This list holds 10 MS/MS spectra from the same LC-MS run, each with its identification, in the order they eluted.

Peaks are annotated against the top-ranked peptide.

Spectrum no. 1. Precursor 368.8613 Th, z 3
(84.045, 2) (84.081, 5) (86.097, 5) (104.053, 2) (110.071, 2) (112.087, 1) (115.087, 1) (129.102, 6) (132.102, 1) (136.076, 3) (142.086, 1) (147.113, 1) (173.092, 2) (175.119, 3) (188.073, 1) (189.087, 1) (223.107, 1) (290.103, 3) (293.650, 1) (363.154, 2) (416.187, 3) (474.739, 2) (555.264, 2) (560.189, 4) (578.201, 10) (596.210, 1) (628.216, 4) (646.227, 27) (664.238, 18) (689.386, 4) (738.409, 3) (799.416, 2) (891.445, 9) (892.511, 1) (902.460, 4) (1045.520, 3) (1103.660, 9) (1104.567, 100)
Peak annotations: 175.119 [y1 +R], 689.386 [y5], 891.445 [y7 +SD], 416.187 [b4], 799.416 [b7 +RVQ], 555.264 [b5-NH3], 1104.567 [precursor], 84.045 [imm Q-NH3], 104.053 [imm M], 112.087 [imm R-NH3]
First choice: GRSDRVQMR [fairly high]
Intensity explained: 52%; Backbone bonds with an ion: 4 of 8; Protein: Serine/threonine-protein kinase ATR (ATR, Q13535); Species: Homo sapiens

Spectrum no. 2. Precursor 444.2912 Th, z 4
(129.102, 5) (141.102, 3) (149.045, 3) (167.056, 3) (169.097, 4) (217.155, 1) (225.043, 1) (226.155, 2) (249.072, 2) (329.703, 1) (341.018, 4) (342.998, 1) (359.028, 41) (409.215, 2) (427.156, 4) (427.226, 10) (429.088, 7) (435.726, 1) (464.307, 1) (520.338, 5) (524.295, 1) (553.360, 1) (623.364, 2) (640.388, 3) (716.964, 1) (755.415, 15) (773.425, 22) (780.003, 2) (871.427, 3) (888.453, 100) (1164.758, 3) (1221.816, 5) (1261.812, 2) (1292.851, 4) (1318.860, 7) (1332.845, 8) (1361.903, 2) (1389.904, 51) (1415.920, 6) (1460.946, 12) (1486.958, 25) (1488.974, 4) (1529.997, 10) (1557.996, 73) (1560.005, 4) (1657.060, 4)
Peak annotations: 217.155 [y2 +VV], 226.155 [b2 +PK], 1221.816 [b12], 1318.860 [b13 +P], 1389.904 [b14 +A], 1486.958 [b15 +P], 1557.996 [b16 +A], 1657.060 [b17 +V], 1361.903 [a14], 1529.997 [a16]
First choice: PKGKKAKGKKVAPAPAVV [fairly high]
Intensity explained: 38%; Backbone bonds with an ion: 7 of 17; Protein: Large ribosomal subunit protein eL8 (RPL7A, P62424); Species: Homo sapiens

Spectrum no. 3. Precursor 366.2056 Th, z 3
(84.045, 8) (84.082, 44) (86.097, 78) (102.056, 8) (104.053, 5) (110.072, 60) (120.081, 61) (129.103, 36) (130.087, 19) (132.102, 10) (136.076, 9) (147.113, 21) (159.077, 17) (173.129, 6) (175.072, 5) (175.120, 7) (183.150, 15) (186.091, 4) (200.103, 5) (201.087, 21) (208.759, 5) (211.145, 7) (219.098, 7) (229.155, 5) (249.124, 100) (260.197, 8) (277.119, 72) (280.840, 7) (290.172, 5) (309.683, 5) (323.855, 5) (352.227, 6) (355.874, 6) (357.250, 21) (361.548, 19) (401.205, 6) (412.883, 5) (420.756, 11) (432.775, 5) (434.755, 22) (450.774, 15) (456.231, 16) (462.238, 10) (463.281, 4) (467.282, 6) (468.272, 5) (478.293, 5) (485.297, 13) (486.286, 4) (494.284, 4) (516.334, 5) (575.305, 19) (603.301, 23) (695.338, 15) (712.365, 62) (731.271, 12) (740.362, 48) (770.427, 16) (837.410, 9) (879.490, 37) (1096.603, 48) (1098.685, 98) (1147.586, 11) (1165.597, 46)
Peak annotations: 147.113 [y1 +K], 260.197 [y2 +L], 357.250 [y3 +P], 456.231 [b4], 603.301 [b5 +F], 740.362 [b6 +H], 837.410 [b7 +P], 129.103 [y1-H2O], 130.087 [y1-NH3], 575.305 [a5], 712.365 [a6], 1096.603 [precursor], 84.045 [imm Q-NH3], 84.082 [imm K-NH3], 86.097 [imm L/I], 110.072 [imm H], 120.081 [imm F]
First choice: GRQNFHPLK [high]
Intensity explained: 45%; Backbone bonds with an ion: 5 of 8; Protein: Metallophosphoesterase 1 (MPPE1, Q53F39); Species: Homo sapiens

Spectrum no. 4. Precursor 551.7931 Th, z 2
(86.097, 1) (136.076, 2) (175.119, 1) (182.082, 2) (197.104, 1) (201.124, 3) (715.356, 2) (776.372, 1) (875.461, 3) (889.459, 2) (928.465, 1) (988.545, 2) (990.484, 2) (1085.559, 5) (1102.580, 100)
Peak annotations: 175.119 [y1 +R], 776.372 [y6], 889.459 [y7 +L], 715.356 [b6], 928.465 [b8 +VN], 197.104 [b2-NH3], 1102.580 [precursor], 86.097 [imm L/I]
First choice: GRLMQEVNR [fairly high]
Intensity explained: 86%; Backbone bonds with an ion: 4 of 8; Protein: Coiled-coil domain-containing protein 85B (CCDC85B, Q15834); Species: Homo sapiens

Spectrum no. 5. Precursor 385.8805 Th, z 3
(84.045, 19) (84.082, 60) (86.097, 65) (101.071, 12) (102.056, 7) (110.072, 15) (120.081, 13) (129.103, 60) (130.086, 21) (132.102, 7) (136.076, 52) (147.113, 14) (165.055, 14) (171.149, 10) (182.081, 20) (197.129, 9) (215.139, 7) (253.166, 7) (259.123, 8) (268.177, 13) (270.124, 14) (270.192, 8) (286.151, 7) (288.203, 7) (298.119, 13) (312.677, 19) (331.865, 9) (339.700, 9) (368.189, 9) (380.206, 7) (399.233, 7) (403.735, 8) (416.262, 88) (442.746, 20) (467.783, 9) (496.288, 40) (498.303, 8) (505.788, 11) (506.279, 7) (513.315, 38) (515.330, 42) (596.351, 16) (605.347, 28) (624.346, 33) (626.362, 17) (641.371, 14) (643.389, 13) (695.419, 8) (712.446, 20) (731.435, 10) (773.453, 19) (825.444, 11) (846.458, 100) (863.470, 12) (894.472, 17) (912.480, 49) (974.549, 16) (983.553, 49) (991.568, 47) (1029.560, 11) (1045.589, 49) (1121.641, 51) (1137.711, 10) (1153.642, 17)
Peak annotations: 182.081 [y1 +Y], 731.435 [b6], 846.458 [b7 +D], 974.549 [b8 +K], 380.206 [precursor-NH3(3+)], 84.082 [imm K-NH3], 86.097 [imm L/I], 136.076 [imm Y]
First choice: RRAAIYDKY [fairly high]
Intensity explained: 23%; Backbone bonds with an ion: 3 of 8; Protein: Large ribosomal subunit protein bL28m (MRPL28, Q13084); Species: Homo sapiens

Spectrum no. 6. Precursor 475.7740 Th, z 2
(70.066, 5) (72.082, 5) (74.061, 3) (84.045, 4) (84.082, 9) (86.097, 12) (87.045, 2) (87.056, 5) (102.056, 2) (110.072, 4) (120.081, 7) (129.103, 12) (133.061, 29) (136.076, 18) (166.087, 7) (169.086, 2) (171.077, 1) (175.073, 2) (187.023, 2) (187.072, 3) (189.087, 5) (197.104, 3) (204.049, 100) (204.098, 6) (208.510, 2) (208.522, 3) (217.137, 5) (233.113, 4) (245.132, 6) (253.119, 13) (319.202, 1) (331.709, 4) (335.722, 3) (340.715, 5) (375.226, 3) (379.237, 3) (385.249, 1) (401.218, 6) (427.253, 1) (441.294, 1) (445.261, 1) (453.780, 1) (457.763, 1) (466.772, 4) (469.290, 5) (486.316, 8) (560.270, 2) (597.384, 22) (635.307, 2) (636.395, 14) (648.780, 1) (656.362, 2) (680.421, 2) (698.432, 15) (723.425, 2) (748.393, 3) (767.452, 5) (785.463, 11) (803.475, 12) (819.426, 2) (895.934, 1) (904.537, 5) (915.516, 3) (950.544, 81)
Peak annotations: 166.087 [y1 +F], 253.119 [y2 +S], 469.290 [b5], 597.384 [b6 +K], 698.432 [b7 +T], 785.463 [b8 +S], 197.104 [b2-NH3], 680.421 [b7-H2O], 340.715 [b7-H2O(2+)], 767.452 [b8-H2O], 441.294 [a5], 466.772 [precursor-H2O(2+)], 950.544 [precursor], 74.061 [imm T], 84.082 [imm K-NH3], 86.097 [imm L/I], 120.081 [imm F]
First choice: GRLAAKTSF [high]
Intensity explained: 40%; Backbone bonds with an ion: 4 of 8; Protein: RNA exonuclease 1 homolog (REXO1, Q8N1G1); Species: Homo sapiens

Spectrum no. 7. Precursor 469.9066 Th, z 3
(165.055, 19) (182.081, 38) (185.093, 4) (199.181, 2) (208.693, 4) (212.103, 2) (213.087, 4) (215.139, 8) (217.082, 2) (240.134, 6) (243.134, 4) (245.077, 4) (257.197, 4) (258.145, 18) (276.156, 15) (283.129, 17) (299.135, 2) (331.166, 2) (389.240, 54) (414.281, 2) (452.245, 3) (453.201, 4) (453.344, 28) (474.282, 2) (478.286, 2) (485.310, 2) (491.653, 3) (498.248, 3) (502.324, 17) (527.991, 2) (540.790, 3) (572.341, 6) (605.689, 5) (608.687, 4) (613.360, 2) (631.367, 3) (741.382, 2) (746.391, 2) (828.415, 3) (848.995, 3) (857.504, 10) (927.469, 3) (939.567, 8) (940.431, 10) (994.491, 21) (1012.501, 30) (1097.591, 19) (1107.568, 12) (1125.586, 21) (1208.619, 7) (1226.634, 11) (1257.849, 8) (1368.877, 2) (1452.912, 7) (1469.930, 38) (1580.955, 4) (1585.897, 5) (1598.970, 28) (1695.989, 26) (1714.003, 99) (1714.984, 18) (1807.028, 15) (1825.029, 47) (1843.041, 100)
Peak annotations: 182.081 [y1 +Y], 283.129 [y2 +T], 741.382 [b6], 828.415 [b7 +S], 1012.501 [b9 +PS], 1125.586 [b10 +I], 1226.634 [b11 +T], 994.491 [b9-H2O], 1107.568 [b10-H2O], 1208.619 [b11-H2O], 1097.591 [a10]
First choice: KRMNPNSPSITY [fairly high]
Intensity explained: 21%; Backbone bonds with an ion: 5 of 11; Protein: Enhancer of rudimentary homolog (ERH, P84090); Species: Homo sapiens

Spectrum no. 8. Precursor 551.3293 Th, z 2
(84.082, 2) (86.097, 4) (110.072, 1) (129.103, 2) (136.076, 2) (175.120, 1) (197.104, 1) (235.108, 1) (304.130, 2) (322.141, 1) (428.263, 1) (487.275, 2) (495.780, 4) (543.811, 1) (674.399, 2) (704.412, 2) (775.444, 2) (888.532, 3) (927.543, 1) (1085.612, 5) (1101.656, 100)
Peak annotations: 175.120 [y1 +R], 428.263 [y4 +PVG], 704.412 [y6 +YL], 775.444 [y7 +A], 888.532 [y8 +L], 674.399 [b6], 927.543 [b9 +PVG], 197.104 [b2-NH3], 1101.656 [precursor], 86.097 [imm L/I], 136.076 [imm Y]
First choice: GRLAYLPVGR [fairly high]
Intensity explained: 85%; Backbone bonds with an ion: 5 of 9; Protein: Sphingosine kinase 1 (SPHK1, Q9NYA1); Species: Homo sapiens

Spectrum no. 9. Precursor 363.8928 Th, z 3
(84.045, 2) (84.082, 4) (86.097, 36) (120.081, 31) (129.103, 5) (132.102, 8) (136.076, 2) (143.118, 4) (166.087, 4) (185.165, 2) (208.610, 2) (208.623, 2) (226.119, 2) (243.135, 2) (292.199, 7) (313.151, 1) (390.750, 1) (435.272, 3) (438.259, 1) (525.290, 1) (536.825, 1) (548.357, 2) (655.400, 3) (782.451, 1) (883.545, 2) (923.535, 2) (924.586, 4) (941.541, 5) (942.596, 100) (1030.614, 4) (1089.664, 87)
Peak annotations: 166.087 [y1 +F], 435.272 [y3 +LR], 548.357 [y4 +L], 655.400 [b6], 924.586 [b8 +LR], 438.259 [b4-NH3], 525.290 [b5-NH3], 1089.664 [precursor], 86.097 [imm L/I], 120.081 [imm F]
First choice: RRAASLLRF [fairly high]
Intensity explained: 52%; Backbone bonds with an ion: 3 of 8; Protein: Electron transfer flavoprotein subunit alpha, mitochondrial (ETFA, P13804); Species: Homo sapiens

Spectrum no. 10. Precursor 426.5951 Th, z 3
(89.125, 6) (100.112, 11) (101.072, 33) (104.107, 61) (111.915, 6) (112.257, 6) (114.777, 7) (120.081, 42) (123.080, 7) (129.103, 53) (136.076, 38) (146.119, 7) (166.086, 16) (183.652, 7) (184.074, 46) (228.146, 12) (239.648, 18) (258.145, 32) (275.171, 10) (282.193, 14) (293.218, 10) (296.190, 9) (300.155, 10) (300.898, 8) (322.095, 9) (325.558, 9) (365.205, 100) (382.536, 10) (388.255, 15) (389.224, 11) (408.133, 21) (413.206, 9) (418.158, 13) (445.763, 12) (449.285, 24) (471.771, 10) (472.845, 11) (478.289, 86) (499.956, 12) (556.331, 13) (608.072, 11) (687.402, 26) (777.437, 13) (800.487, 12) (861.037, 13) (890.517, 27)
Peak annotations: 275.171 [y2 +QK], 388.255 [y3 +L], 687.402 [y6 +EGL], 800.487 [y7 +L], 228.146 [b2 +AR], 365.205 [b3 +H], 478.289 [b4 +L], 239.648 [b4(2+)], 296.190 [b5(2+) +L], 777.437 [b7 +EG], 389.224 [b7(2+)], 890.517 [b8 +L], 445.763 [b8(2+)], 129.103 [y1-H2O], 258.145 [y2-NH3], 300.155 [int(LEG)], 101.072 [imm Q]
First choice: ARHLLEGLLQK [high]
Intensity explained: 51%; Backbone bonds with an ion: 7 of 10; Protein: Serine/threonine-protein kinase Sgk1 (SGK1, O00141); Species: Homo sapiens

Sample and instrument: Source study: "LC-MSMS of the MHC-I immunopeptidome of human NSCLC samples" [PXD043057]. Sampled organism(s): Homo sapiens. The sample: material: lung tumor tissue; clinical group: non-small cell lung carcinoma; extract: MHC class I immunoprecipitation (W6/32), eluted peptides. Data were acquired on peptides that had not been treated with a protease. Instrument | orbitrap.